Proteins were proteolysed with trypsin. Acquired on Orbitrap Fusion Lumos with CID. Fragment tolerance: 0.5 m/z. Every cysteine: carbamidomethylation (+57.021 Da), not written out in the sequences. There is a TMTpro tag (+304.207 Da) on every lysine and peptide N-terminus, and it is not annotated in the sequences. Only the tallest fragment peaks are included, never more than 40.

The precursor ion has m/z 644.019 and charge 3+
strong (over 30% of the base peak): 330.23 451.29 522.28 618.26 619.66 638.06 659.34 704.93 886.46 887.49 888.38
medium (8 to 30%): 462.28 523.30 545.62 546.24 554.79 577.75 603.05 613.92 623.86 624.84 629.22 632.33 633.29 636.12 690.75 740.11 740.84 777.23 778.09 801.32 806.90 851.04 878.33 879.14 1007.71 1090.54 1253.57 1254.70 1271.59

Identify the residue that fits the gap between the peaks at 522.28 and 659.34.
The gap equals 137.06 and corresponds to histidine (H), which has a residue mass of 137.06.

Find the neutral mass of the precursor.
M = (m/z − 1.00728) × 3 = 1929.035 Da.

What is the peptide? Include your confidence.
TLEETETYHAK
Match probability: 99%

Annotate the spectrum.
y3++ at 330.23, y1 at 451.29, y5++ at 462.28, y2 at 522.28, y2 iso1 at 523.30, b7-H2O++ at 545.62, b7++ at 554.79, y7++ at 577.75, b8++ at 636.12, parent-H2O+++ at 638.06, y3 at 659.34, b9++ at 704.93, b10++ at 740.84, b4 at 777.23, b5 at 878.33, b7-H2O at 1090.54, b8-H2O at 1253.57, b8 at 1271.59

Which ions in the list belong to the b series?
b4, b5, b7, b8, b9 and b10.

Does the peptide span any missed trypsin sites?
None.

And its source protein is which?
Myomesin-1 (MYOM1, P52179), residues 257 to 267.